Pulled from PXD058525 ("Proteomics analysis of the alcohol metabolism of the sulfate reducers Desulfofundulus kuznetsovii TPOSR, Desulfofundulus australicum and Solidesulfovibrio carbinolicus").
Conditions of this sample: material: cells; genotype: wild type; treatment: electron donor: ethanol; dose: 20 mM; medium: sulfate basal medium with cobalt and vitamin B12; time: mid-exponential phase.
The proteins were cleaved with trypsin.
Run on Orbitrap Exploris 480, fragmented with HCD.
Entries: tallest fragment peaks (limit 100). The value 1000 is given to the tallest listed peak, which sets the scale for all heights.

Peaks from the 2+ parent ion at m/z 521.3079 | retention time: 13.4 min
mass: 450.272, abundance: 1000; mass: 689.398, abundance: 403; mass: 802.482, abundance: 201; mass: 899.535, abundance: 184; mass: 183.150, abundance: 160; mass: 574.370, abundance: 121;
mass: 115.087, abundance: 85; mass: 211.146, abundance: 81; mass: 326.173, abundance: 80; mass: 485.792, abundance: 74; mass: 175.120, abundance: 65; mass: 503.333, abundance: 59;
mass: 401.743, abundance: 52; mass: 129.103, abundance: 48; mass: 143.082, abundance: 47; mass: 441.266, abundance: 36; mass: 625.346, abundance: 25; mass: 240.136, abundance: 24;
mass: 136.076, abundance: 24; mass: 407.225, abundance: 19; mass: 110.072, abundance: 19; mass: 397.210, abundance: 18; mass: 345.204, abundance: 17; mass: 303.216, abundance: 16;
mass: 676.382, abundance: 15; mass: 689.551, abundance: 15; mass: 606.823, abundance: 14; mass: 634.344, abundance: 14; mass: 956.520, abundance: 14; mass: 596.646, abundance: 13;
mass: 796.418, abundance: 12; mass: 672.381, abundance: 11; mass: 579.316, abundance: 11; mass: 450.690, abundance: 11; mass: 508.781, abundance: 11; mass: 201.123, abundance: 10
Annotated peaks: 175.120 y(1); 303.216 y(2); 503.333 y(4); 574.370 y(5); 689.398 y(6); 345.204 y(6) 2+; 802.482 y(7); 401.743 y(7) 2+; 899.535 y(8); 450.272 y(8) 2+; 485.792 y(9) 2+; 143.082 b(2); 240.136 b(3); 441.266 y(8)-H2O 2+; 115.087 a(2); 183.150 internal PL-CO; 201.123 internal TV; 211.146 internal PL; 326.173 internal PLD; 397.210 internal APLD
Proposed peptide: AAPLDATVKR (0.99)
Error: +3.3 ppm
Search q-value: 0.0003
Observed mass: 1040.601 Da
Specificity: one end was not made by the enzyme